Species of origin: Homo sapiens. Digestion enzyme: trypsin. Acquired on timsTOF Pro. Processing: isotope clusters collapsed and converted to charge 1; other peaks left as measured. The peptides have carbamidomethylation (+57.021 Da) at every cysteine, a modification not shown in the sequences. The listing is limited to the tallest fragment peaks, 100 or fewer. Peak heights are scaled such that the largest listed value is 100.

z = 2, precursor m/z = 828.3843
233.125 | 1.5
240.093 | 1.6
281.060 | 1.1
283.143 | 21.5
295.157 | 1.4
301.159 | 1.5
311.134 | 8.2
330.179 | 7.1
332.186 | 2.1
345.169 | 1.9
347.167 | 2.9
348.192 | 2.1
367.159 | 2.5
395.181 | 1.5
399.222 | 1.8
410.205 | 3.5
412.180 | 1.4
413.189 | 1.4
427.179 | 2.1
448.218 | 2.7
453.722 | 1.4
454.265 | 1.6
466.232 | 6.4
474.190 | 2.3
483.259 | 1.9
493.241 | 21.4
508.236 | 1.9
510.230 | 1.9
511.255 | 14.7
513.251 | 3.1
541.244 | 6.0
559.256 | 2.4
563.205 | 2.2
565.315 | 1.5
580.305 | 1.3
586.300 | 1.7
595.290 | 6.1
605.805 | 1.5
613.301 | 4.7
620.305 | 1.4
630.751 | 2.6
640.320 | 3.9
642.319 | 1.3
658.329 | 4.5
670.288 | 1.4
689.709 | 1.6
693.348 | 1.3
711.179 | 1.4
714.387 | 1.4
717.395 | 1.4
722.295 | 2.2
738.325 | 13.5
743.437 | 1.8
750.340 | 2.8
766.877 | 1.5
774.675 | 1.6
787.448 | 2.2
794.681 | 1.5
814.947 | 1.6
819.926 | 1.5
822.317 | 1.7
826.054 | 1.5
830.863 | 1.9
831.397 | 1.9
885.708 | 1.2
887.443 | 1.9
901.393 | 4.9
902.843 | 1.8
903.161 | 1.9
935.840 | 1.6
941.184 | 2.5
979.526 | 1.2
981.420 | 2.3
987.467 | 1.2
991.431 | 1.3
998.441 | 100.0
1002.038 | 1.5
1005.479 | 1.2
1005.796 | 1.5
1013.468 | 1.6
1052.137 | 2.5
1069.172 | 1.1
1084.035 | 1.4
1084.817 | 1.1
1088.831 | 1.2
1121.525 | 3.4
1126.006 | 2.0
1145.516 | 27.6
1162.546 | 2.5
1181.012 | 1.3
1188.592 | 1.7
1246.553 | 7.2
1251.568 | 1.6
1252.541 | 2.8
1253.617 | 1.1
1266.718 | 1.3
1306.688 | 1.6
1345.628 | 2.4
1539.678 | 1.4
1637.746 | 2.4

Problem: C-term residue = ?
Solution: Arginine, symbol R.

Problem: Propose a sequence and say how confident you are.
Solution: YFVTFPYPYMN[Deamidated]GR, probable

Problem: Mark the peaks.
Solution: 998.44 (y8+); 1145.52 (y9+); 283.14 (a2+); 493.24 (b4-H2O+); 511.26 (b4+); 738.33 (y6+); 311.13 (b2+); 1246.55 (y10+); 330.18 (FVT-H2O internal); 901.39 (y7+); 658.33 (b5+); 640.32 (b5-H2O+); 410.21 (b3+); 347.17 (y3+); 1345.63 (y11+); 981.42 (y8-NH3+); 348.19 (FVT internal); 483.26 (a4+)

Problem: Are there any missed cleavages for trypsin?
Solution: No missed sites.

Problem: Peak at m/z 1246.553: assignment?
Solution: At m/z 1246.553: y10+, corresponding to the last 10 residues (TFPYPYMNGR), charge 1+.